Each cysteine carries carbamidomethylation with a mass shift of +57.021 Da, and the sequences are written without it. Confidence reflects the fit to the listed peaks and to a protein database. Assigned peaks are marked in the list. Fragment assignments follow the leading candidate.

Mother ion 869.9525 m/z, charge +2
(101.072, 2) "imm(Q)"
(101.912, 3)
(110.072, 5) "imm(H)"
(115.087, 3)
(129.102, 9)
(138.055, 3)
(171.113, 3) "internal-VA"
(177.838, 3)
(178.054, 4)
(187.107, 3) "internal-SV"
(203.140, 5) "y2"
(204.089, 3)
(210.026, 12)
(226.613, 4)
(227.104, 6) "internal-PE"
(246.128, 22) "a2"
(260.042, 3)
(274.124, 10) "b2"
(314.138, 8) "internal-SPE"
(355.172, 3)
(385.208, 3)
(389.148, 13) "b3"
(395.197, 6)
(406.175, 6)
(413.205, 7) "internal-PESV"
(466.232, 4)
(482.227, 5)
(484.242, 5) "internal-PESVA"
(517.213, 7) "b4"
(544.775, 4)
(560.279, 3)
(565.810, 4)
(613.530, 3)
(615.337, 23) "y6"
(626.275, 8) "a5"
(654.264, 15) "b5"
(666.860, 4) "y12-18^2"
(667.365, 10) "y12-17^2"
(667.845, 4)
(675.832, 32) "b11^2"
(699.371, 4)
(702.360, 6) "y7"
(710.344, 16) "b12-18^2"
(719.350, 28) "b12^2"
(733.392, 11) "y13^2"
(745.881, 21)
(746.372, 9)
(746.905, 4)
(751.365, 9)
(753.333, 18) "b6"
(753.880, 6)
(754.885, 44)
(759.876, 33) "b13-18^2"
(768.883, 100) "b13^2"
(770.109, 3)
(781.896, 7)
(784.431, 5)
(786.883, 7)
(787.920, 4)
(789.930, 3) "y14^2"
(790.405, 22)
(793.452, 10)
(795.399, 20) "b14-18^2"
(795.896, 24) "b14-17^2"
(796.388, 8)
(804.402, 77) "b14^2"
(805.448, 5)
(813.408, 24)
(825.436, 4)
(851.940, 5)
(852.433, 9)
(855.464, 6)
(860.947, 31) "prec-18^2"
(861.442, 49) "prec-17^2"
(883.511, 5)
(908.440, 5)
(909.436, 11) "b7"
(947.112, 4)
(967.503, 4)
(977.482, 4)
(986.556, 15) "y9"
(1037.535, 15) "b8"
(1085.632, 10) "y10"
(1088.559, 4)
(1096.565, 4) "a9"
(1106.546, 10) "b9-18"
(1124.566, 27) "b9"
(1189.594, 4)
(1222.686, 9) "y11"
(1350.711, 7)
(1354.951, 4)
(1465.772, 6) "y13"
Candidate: CLDQHVRKSPESVAL
Assignment confidence: very high
Calculated mass: 1737.8832 Da
Error: +4.2 ppm
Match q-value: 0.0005
Protein's organism: Homo sapiens
Stretches of unproven order: P10-E11

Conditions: The sample was taken from Homo sapiens. The protein sample was treated with chymotrypsin for digestion. Fragmentation: HCD; instrument: Q Exactive Plus.